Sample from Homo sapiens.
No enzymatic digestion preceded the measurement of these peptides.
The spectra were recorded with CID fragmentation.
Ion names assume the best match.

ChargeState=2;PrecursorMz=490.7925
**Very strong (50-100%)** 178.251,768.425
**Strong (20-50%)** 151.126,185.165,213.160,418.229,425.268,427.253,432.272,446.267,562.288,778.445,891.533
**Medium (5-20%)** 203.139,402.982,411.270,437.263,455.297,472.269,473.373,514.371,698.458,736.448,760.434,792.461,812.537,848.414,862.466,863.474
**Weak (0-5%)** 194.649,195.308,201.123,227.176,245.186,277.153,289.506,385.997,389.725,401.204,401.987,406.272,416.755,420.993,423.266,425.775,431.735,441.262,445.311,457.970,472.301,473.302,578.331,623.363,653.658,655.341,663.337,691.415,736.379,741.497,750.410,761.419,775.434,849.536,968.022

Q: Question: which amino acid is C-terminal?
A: A (alanine).

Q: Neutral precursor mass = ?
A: 979.570 Da, which is the difference m/z − 1.00728 multiplied by 2.

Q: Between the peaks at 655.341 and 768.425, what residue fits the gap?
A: The match is leucine or isoleucine (L/I): gap 113.084, residue mass 113.084.

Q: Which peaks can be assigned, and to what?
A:
- y2, 203.14
- y6, 655.34
- y7, 768.43
- b2, 213.16
- b5, 578.33
- b6, 691.42
- b7, 778.45
- b7++, 389.73
- b8, 891.53
- b8++, 446.27
- y7-H2O, 750.41
- b4-H2O, 423.27
- b7-H2O, 760.43
- b8-H2O++, 437.26
- a2, 185.17

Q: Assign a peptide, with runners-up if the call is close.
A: VLLDHLSLA (confidence 99%)

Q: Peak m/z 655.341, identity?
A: The peak at m/z 655.341 belongs to y6, i.e. the last 6 residues (DHLSLA), charge 1+.

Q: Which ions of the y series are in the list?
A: y2, y6 and y7.